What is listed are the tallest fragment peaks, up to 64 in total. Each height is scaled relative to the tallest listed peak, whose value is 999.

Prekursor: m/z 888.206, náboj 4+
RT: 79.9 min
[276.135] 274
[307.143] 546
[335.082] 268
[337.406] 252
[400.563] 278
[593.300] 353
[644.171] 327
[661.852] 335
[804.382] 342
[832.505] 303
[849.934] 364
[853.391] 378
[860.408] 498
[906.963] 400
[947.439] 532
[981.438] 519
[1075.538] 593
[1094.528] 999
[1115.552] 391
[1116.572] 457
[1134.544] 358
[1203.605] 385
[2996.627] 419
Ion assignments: 307.143 [y2 +C(+57.02)K] | 860.408 [y7] | 947.439 [y8 +S] | 1075.538 [y9 +K] | 1203.605 [y10 +Q] | 593.300 [b6] | 853.391 [b8 +ME] | 981.438 [b9 +Q] | 1094.528 [b10 +L] | 849.934 [b15++] | 276.135 [int FQ]
Candidates:
1. GLEGHVMEQLKVYDVIFQFIQKSPDDIIC(+57.02)K [probable, 90%]
Modifications: carbamidomethylation on C29 | Formula: C161H253N39O47S2 | Theoretical neutral mass: 3548.8047 Da | Matched intensity: 57% | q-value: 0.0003 | Protein: MLP-like protein 328 (MLP328, Q9ZVF3) | Neutral mass: 3548.795 Da | Order not fixed by the main ion series: G1-V6, M7-E8, K11-V15, I16-I20, P24-I28, C29-K30

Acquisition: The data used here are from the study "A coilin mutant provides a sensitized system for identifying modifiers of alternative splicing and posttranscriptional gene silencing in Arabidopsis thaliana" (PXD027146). The sample is from Arabidopsis thaliana. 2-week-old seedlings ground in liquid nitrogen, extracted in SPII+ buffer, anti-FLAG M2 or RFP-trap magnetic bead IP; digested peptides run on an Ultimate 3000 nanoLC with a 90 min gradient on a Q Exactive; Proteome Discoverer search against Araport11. Conditions of this sample: strain: Col-0; material: seedlings; time: 2 weeks old. Enzymatic digestion was performed using trypsin. Instrument: Q Exactive; fragmentation: HCD.